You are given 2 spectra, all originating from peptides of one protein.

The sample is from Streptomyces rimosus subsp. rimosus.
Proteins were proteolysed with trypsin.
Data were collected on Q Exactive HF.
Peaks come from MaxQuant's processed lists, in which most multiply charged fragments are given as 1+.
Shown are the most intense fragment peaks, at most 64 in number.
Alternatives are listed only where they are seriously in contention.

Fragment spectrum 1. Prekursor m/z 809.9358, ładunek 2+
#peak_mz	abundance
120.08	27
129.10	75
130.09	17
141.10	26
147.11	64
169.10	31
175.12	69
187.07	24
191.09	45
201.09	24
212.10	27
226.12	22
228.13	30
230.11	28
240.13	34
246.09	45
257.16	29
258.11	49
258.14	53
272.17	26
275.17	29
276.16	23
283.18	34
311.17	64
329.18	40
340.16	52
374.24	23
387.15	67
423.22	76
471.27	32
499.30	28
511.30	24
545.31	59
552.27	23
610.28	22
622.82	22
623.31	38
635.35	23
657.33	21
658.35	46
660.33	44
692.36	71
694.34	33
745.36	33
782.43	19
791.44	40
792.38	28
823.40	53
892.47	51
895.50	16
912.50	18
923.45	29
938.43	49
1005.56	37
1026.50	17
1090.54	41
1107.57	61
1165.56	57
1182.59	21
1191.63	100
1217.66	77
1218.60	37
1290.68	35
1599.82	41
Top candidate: AGTVVGELTVGTGSTAAK, probability 0.99
Peak labels:
y1-H2O: 129.10
y1-NH3: 130.09
y1: 147.11
b3-H2O: 212.10
b3: 230.11
internal GTV-H2O: 240.13
internal GTV: 258.14
b4-H2O: 311.17
b4: 329.18
y7: 635.35
y8: 692.36
y9: 791.44
y10: 892.47
y11: 1005.56
y13: 1191.63
y14: 1290.68

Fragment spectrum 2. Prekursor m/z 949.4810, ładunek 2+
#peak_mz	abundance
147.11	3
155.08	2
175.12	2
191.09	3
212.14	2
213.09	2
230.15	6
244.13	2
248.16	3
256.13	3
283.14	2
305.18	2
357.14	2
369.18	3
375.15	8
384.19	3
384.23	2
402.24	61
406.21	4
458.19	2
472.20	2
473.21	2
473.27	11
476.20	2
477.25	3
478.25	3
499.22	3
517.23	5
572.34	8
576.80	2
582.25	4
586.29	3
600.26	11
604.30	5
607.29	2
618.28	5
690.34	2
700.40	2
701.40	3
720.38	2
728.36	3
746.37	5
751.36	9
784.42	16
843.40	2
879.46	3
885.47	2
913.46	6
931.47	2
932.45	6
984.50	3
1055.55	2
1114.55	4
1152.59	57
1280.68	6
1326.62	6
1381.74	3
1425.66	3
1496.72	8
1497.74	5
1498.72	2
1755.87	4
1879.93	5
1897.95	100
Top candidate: AATGTDTKPAAEPDVAPGTK, probability 0.99
Peak labels:
y1: 147.11
internal PG: 155.08
internal PD: 213.09
y2-H2O: 230.15
b3: 244.13
y2: 248.16
internal PGT: 256.13
b4-H2O: 283.14
y3: 305.18
internal PAAE: 369.18
internal TGTD: 375.15
b5-H2O: 384.19
y4-H2O: 384.23
y4: 402.24
y5: 473.27
b6-H2O: 499.22
b6: 517.23
y6: 572.34
y12++: 576.80
b7-H2O: 600.26
b7: 618.28
b8-H2O: 728.36
b8: 746.37
y8: 784.42
y9: 913.46
y10: 984.50
y11: 1055.55
b12: 1114.55
y12: 1152.59
y13: 1280.68
b14: 1326.62
y14: 1381.74
b15: 1425.66
b16: 1496.72
y18: 1755.87
precursor: 1897.95

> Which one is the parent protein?
D-alanyl-D-alanine carboxypeptidase DacF (dacF, A0ABY3Z4N3).

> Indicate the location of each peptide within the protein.
AATGTDTKPAAEPDVAPGTK (448-467), AGTVVGELTVGTGSTAAK (907-924).

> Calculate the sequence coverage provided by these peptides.
38 of 946 residues (4%).